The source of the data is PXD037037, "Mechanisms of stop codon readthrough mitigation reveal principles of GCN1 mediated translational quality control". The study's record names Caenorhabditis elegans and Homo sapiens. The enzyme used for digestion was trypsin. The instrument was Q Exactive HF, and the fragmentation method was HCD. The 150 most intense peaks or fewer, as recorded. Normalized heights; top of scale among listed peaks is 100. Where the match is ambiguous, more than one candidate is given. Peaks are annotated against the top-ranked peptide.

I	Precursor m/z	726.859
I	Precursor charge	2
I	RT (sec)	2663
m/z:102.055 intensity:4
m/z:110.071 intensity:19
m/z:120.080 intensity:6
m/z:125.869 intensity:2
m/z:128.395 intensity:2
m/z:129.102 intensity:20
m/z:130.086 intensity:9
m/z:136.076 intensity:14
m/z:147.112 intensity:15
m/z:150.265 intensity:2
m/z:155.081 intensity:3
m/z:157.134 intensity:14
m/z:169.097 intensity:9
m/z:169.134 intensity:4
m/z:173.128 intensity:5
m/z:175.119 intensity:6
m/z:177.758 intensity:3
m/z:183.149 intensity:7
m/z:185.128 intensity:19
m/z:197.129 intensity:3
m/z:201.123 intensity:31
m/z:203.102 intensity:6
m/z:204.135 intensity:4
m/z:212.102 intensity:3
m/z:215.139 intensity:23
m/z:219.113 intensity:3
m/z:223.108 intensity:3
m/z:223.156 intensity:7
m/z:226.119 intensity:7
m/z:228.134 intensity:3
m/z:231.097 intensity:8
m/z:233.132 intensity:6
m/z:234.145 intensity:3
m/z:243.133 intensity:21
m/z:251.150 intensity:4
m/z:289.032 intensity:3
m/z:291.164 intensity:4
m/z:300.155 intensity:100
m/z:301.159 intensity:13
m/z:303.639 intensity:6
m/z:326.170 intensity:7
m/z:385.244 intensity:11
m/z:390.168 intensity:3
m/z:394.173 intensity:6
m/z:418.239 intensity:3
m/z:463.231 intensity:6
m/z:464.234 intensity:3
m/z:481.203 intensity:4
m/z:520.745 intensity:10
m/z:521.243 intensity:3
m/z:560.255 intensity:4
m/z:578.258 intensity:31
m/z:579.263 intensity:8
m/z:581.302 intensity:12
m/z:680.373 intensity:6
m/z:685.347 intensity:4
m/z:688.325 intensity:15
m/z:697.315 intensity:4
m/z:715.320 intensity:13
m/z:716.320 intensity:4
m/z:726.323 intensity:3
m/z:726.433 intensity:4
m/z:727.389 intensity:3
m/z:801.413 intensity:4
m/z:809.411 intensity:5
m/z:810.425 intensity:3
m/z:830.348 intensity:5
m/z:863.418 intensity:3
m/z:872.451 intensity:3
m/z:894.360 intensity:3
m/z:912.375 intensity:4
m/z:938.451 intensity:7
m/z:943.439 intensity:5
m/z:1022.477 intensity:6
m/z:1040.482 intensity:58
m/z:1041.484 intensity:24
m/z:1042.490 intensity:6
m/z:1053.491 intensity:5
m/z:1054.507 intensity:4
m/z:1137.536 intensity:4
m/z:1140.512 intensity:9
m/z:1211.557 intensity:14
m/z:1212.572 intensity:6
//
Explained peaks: 300.155: b3+, 1040.482: y9+, 578.258: y5+, 1041.484: y9+ iso1, 129.102: y1-H2O+, 185.128: b2+, 110.071: imm H, 147.112: y1+, 157.134: a2+, 715.320: y6+, 301.159: b3+ iso1, 520.745: y9++, 130.086: y1-NH3+, 579.263: y5+ iso1, 326.170: int. DIP, 463.231: int. PIDH, 1042.490: y9+ iso2, 1022.477: y9-H2O+, 394.173: y3+, 943.439: y8+, 830.348: y7+, 560.255: y5-H2O+, 716.320: y6+ iso1, 697.315: y6-H2O+, 481.203: y4+, 234.145: y2+, 464.234: int. PIDH iso1, 521.243: y9++ iso1
Hits:
#1 IADIPIDHPSC(cam)SK (0.99)
Modifications: carbamidomethylation on C11 | Elemental formula: C62H101N17O21S | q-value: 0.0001 | Source protein: Smad nuclear-interacting protein 1 (SNIP1, Q8TAD8) | Residues: 289-301 | Taxon: Homo sapiens | Precursor neutral mass: 1451.703 Da | Stretches of unproven order: I1-A2
Probable co-eluting peptide: LEASDEEVYTAAR/2 at m/z 727.34, with 175.119: y1+, 243.133: b2+, 418.239: y4+, 581.302: y5+, 680.373: y6+, 809.411: y7+, 938.451: y8+, 1140.512: y10+, 1211.557: y11+